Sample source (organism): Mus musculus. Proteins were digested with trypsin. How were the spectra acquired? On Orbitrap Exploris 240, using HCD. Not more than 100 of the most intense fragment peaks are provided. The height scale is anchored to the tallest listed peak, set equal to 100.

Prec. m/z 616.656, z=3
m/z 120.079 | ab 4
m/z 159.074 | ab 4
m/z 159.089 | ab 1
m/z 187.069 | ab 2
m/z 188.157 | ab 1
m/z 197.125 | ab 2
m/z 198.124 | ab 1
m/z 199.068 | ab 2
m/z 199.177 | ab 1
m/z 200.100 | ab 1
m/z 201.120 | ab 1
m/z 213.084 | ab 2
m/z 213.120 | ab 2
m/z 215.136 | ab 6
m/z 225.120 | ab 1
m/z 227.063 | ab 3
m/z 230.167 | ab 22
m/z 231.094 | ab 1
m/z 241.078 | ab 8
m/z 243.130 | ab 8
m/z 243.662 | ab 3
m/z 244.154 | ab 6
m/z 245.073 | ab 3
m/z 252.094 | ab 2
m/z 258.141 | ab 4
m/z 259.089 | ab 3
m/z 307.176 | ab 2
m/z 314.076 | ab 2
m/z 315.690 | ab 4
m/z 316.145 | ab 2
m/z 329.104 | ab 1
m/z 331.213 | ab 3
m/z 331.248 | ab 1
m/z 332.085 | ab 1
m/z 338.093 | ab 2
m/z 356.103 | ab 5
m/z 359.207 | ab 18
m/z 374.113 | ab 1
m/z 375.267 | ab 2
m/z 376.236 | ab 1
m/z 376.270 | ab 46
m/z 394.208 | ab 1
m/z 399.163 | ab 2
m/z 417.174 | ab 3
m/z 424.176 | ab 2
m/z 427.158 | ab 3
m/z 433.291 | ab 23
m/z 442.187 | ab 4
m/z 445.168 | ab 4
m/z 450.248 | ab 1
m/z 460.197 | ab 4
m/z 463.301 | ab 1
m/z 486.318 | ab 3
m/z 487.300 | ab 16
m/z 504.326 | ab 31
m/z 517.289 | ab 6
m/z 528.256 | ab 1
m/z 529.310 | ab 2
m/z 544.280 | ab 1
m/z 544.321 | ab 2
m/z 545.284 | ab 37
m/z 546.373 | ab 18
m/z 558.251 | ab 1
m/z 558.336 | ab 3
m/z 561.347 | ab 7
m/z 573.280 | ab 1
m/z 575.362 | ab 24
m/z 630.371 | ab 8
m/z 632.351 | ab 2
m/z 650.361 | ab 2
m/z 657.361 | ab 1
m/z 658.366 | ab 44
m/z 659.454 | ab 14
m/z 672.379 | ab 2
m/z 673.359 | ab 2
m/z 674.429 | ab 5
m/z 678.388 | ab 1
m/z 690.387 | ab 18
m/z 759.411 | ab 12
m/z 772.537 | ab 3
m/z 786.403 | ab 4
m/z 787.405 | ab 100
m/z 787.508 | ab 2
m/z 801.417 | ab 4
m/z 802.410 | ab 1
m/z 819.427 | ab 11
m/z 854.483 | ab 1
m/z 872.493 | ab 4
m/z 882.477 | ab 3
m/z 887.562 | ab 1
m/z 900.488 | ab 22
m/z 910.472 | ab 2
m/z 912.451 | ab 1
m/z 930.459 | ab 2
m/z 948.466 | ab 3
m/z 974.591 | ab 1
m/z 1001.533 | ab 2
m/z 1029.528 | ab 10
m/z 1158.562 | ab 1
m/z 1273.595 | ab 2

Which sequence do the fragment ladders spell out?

The precursor at m/z 616.656 with charge 3+ has a neutral mass of 1846.946 Da.

Stepping through the y ions from the C-terminus, beginning from water plus a proton (19.018):
y1 376.270: +357.252 = K(+229.16)
y2 504.326: +128.056 = Q
y3 575.362: +71.036 = A
y4 690.387: +115.025 = D
y5 819.427: +129.040 = E
y6 948.466: +129.039 = E
Going from the last y ion to the whole peptide (MH+): 899.49 = an unassigned stretch

b ladder (N-terminus first), start = proton (1.007):
b1 359.207: +358.200 = E with the terminal +229.16
b2 545.284: +186.077 = W
b3 658.366: +113.082 = L/I
b4 787.405: +129.039 = E
b5 900.488: +113.083 = L/I
b6 1029.528: +129.040 = E
b7 1158.562: +129.034 = E
b8 1273.595: +115.033 = D
Between the last b ion and the whole peptide (MH+ - H2O): 556.35 = an unassigned stretch

The match is the peptide (+229.16)-EWLELEEDAQK(+229.16). Its calculated mass is 1846.972 Da. Telling L from I takes more than these masses.

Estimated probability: 99%
Peak labels:
ion	m/z
int(DA-CO)	159.07
imm W	159.09
int(DA)	187.07
int(AQ)	200.10
int(LE-CO)	215.14
int(LE-H2O)	225.12
int(ED-H2O)	227.06
tag ion	230.17
int(EE-CO)	231.09
int(EE-H2O)	241.08
int(LE)	243.13
y2-NH3++	244.15
int(ED)	245.07
int(EE)	259.09
a1	331.21
int(EED-H2O)	356.10
b1	359.21
int(EED)	374.11
y1	376.27
y2-H2O	486.32
y2-NH3	487.30
y2	504.33
a2	517.29
b2	545.28
y3-NH3	558.34
y3	575.36
a3	630.37
b3	658.37
y4-H2O	672.38
y4-NH3	673.36
y4	690.39
a4	759.41
b4	787.41
y5-H2O	801.42
y5	819.43
a5	872.49
b5-H2O	882.48
b5	900.49
y6-H2O	930.46
y6	948.47
a6	1001.53
b6	1029.53
b7	1158.56
b8	1273.60